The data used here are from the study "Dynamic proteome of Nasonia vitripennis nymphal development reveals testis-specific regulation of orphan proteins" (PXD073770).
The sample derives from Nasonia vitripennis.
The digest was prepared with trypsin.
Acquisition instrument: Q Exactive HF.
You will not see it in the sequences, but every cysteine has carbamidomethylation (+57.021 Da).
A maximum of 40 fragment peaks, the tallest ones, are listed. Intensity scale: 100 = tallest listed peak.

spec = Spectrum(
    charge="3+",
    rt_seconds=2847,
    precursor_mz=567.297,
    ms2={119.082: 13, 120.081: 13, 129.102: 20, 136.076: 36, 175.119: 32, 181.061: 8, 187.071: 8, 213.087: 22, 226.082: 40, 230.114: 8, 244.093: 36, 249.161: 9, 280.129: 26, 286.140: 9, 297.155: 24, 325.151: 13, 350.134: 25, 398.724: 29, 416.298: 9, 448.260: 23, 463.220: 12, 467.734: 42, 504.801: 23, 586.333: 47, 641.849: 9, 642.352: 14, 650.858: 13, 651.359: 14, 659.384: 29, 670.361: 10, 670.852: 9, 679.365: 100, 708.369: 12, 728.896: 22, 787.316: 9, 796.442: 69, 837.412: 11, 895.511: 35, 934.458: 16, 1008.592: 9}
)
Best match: ENVGEYLVHNELKR (prob. 0.99)
Modified residues: none
Monoisotopic mass: 1698.8689 Da
Intensity explained: 74%
Backbone bonds with an ion: 10 of 13
Taxon: Nasonia vitripennis
Neutral mass: 1698.869 Da
Peaks accounted for: y1 (175.119); y3 (416.298); y5 (659.384); y6 (796.442); y6²⁺ (398.724); y7 (895.511); y7²⁺ (448.260); y8 (1008.592); y8²⁺ (504.801); y9²⁺ (586.333); y10²⁺ (650.858); y11²⁺ (679.365); y12²⁺ (728.896); b2 (244.093); y5-NH3 (642.352); y10-H2O²⁺ (641.849); y11-H2O²⁺ (670.361); y11-NH3²⁺ (670.852); b2-H2O (226.082); b3-H2O (325.151); int(GE) (187.071); int(VGE) (286.140); int(GEY) (350.134); int(GEYL) (463.220); Imm-Y (136.076); y10²⁺ 13C (651.359)